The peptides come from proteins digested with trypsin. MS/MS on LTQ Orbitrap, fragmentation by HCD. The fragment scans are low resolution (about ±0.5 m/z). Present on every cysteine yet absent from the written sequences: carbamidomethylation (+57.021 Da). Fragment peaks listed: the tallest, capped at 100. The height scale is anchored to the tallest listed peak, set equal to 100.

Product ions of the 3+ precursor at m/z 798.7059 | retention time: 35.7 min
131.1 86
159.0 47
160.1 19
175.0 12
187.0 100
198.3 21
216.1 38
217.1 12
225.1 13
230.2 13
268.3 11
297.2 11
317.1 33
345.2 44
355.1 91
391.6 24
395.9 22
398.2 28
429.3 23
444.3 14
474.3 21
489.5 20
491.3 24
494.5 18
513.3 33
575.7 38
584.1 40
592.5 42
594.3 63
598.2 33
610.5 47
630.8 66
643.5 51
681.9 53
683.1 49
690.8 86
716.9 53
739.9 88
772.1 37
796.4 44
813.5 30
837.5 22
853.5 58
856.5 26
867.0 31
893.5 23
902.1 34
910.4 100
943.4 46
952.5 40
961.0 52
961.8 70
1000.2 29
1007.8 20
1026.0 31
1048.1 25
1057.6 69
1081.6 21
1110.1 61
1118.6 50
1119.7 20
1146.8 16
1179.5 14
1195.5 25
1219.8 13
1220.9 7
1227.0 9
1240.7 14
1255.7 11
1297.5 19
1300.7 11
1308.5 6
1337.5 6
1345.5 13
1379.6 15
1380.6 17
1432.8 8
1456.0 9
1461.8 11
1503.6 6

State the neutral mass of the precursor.
2393.096 Da, obtained as 3 × (m/z − 1.00728).

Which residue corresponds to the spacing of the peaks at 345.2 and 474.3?
gap=129.1; residue=glutamate (E); residue mass=129.0

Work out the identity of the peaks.
910.4 y17++
739.9 y14++
131.1 a2
690.8 y13++
1057.6 y10
853.5 y16++
961.0 y18++
1118.6 y21++
159.0 b2
943.4 y9
345.2 b4
796.4 y15++
216.1 b3
598.2 y11++
1026.0 y19++
856.5 y8
474.3 b5
489.5 y4
1379.6 y13
175.0 y1
1337.5 b13
1308.5 y12

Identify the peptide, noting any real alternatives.
1. SAGEETNNLVANHNSPNGVNAER (very strong, 99%)